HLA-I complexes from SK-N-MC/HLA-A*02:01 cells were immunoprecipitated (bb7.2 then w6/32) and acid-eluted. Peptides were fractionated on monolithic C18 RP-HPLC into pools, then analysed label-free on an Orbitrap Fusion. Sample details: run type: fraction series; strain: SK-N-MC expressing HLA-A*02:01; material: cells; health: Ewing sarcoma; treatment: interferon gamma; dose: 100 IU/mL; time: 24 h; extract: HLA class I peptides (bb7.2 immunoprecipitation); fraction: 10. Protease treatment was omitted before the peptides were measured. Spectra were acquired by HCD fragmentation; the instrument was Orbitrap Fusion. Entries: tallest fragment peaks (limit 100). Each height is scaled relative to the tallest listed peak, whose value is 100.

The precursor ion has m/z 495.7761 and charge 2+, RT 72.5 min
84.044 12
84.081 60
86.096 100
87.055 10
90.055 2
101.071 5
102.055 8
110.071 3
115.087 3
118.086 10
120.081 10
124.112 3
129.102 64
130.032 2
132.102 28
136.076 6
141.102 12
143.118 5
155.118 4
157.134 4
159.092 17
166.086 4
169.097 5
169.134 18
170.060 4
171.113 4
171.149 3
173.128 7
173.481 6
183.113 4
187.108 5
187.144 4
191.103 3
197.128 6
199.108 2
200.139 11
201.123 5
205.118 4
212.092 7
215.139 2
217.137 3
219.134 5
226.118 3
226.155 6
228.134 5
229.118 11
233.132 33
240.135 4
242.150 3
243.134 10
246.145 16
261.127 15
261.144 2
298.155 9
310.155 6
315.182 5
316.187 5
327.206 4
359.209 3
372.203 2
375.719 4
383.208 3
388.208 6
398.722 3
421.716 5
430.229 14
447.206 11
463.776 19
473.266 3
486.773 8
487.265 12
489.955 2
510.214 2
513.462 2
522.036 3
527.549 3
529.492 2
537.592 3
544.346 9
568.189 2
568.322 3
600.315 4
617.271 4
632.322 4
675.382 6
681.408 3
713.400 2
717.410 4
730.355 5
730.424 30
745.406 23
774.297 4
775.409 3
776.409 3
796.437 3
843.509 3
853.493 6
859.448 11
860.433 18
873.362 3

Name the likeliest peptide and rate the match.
{"M(+15.99)LWKGINL": 0.99}

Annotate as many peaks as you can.
132.102,y1
246.145,y2
544.346,y5
730.424,y6
843.509,y7
261.127,b2
447.206,b3
632.322,b5
745.406,b6
859.448,b7
430.229,b7^2
228.134,y2-H2O
229.118,y2-NH3
713.400,y6-NH3
197.128,b2-CH4SO
383.208,b3-CH4SO
568.322,b5-CH4SO
681.408,b6-CH4SO
421.716,b7-NH3^2
233.132,a2
717.410,a6
463.776,precursor-CH4SO^2
486.773,precursor-H2O^2
487.265,precursor-NH3^2
372.203,internal-WKG
84.081,immonium K-NH3
86.096,immonium L/I
87.055,immonium N
159.092,immonium W

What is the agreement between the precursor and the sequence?
theoretical_mz=495.7757; error=+0.8 ppm.

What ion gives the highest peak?
That peak, m/z 86.096, is immonium L/I: the immonium ion of leucine or isoleucine.